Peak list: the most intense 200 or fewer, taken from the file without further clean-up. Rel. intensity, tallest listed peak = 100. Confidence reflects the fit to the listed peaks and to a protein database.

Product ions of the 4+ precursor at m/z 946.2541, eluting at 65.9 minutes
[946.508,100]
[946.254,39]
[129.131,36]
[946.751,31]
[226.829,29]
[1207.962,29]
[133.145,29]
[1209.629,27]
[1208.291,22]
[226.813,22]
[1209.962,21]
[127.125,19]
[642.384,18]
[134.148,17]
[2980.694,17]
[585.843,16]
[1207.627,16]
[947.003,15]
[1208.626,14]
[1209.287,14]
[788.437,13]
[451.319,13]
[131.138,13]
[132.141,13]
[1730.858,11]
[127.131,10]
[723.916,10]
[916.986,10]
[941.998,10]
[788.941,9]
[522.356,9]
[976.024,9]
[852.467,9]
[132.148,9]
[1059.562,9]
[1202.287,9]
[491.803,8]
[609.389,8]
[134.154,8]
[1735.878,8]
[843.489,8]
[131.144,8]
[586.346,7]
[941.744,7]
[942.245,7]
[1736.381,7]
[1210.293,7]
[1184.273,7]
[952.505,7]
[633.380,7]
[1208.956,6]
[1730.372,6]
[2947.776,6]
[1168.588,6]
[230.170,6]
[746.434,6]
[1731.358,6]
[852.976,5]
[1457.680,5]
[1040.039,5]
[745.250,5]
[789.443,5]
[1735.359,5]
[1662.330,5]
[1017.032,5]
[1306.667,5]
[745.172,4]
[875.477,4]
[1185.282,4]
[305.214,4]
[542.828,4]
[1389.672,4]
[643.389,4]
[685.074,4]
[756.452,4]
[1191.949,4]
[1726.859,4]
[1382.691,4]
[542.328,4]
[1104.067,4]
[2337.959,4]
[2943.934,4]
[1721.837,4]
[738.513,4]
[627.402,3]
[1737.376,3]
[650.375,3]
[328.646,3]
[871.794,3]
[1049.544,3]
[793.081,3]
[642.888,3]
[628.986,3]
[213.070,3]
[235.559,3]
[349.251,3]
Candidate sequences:
1. (tmtpro)-K(tmtpro)MNTSIYEQEAEEEK(tmtpro)SESFSAK(tmtpro)	0.99
Species: Bdellovibrio bacteriovorus | Neutral mass: 3780.987 Da
Fragment annotation:
ion	m/z
p++++ iso1	946.508
p++++	946.254
tag reporter	129.131
p++++ iso2	946.751
tag reporter	133.145
tag reporter	127.125
b6++	642.384
tag reporter	134.148
b5++	585.843
p++++ iso3	947.003
b8++	788.437
y1+	451.319
tag reporter	131.138
tag reporter	132.141
tag reporter	127.131
b7++	723.916
b10++	916.986
p-NH3++++	941.998
b8++ iso1	788.941
y2+	522.356
b9++	852.467
tag reporter	132.148
y7+	1059.562
b3++	491.803
y3+	609.389
tag reporter	134.154
y5+	843.489
tag reporter	131.144
b5++ iso1	586.346
p-H2O++++	941.744
p-NH3++++ iso1	942.245
b11++	952.505
b6-H2O++	633.380
y15++	1168.588
y8++	746.434
b9++ iso1	852.976
y13++	1040.039
b8++ iso2	789.443
b12++	1017.032
y17++	1306.667
y10++	875.477
intact tag	305.214
b4++ iso1	542.828
b6++ iso2	643.389
y4+	756.452
b4++	542.328
y14++	1104.067
b6++ iso1	642.888

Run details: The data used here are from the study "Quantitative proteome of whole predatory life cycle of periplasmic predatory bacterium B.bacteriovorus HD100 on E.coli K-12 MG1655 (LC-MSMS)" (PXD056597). Sample from Bdellovibrio bacteriovorus HD100. Sample conditions: strain: HD100 and K-12 MG1655; material: cell pellet; genotype: wild type; medium: Ca/HEPES buffer. Protease used: trypsin. Mass spectrometer: Orbitrap Fusion Lumos.